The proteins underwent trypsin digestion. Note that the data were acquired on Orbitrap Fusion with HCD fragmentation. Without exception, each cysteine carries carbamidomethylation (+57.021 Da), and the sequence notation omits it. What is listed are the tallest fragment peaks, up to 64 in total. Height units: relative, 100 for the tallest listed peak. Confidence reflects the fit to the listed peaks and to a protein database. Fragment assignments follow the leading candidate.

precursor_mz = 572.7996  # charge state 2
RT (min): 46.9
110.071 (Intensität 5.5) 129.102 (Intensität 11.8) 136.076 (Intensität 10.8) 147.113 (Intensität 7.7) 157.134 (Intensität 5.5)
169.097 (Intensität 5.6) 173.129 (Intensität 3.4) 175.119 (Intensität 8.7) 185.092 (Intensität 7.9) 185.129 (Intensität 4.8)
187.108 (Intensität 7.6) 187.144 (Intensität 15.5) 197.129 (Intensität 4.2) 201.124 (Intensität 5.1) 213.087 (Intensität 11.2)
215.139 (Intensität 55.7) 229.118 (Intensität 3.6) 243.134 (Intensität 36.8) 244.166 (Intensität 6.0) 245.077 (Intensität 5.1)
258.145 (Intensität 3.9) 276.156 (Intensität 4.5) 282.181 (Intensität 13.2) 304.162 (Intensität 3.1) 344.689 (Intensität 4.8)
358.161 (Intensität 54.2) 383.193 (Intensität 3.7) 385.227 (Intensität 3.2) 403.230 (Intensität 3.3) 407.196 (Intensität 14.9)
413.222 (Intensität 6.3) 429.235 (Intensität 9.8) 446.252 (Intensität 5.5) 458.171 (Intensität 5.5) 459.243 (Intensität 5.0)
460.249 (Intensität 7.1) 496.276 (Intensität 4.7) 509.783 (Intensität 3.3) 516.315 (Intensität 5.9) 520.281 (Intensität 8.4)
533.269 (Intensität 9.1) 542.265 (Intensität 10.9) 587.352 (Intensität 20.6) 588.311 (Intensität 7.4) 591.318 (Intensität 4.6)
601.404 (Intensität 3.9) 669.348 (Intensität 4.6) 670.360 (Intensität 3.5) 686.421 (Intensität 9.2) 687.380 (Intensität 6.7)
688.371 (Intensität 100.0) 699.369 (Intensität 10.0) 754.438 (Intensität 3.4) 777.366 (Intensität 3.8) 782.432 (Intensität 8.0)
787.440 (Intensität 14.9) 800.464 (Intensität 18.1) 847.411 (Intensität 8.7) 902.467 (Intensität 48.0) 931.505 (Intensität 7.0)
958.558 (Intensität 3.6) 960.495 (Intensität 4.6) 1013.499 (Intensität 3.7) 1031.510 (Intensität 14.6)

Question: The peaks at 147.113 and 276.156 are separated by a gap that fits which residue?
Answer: The match is glutamate (E): gap 129.043, residue mass 129.043.

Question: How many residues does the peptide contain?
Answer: The peptide has 10 residues.

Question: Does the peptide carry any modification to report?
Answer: None to report.

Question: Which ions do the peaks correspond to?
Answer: [(147.113, "y1 +K"), (276.156, "y2 +E"), (407.196, "y3 +M"), (520.281, "y4 +L"), (591.318, "y5 +A"), (688.371, "y6 +P"), (344.689, "y6 2+"), (787.440, "y7 +V"), (902.467, "y8 +D"), (1031.510, "y9 +E"), (243.134, "b2 +LE"), (358.161, "b3 +D"), (129.102, "y1-H2O"), (258.145, "y2-H2O"), (670.360, "y6-H2O"), (1013.499, "y9-H2O"), (215.139, "a2"), (169.097, "int. PA"), (197.129, "int. VP"), (245.077, "int. ED"), (282.181, "int. PAL"), (383.193, "int. DVPA"), (413.222, "int. PALM"), (542.265, "int. PALME")]

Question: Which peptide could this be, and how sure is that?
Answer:
- LEDVPALMEK 99%
Likely also present: ALLCVGNELR/2 at m/z 572.81, with y1 175.119, b2 185.129, y5 588.311, y6 687.380, y7 847.411, y8 960.495